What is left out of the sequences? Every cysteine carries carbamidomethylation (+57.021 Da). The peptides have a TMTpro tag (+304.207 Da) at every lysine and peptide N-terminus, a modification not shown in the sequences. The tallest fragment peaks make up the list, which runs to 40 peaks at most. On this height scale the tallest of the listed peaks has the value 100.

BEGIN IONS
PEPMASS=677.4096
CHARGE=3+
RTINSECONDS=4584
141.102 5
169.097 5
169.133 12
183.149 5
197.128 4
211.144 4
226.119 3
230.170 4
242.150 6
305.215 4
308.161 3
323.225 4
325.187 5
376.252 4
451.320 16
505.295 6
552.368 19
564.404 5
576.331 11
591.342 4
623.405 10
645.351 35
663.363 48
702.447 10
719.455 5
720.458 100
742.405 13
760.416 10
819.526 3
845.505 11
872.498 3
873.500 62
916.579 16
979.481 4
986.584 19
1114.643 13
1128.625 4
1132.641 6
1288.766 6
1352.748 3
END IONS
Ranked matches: {"AEASPIIQPVPATK": "high"}
Modifications: only the fixed ones
Chemical formula: C80[13C]14H158N18[15N]4O26
Mass error: +0.0 ppm
Intensity explained: 90%
Bond coverage: 13 of 13
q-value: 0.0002
Stretches of unproven order: none
Interpreted peaks: 720.46 y4; 873.50 b6; 663.36 b4; 645.35 b4-H2O; 552.37 y2; 986.58 b7; 916.58 y6; 451.32 y1; 1114.64 b8; 742.41 b5-H2O; 169.13 int PV-CO; 576.33 b3; 845.51 a6; 760.42 b5; 623.41 y3; 702.45 y4-H2O; 242.15 int IQ; 505.30 b2; 141.10 int PA-CO; 183.15 int PI-CO; 325.19 int QPV; 169.10 int PA; 376.25 b1; 305.22 intact tag; 211.14 int PI; 197.13 int PV; 819.53 y5; 226.12 int QP

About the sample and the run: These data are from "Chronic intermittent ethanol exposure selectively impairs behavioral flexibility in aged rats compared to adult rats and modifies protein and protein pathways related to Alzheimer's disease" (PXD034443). Organism of origin: Rattus norvegicus. Experimental condition: material: hippocampus; time: young adult (8 weeks old at start); tmt mix: ethanol gavage and water gavage rats; fraction: 5. The digest was prepared with trypsin. Acquisition was done on Q Exactive HF.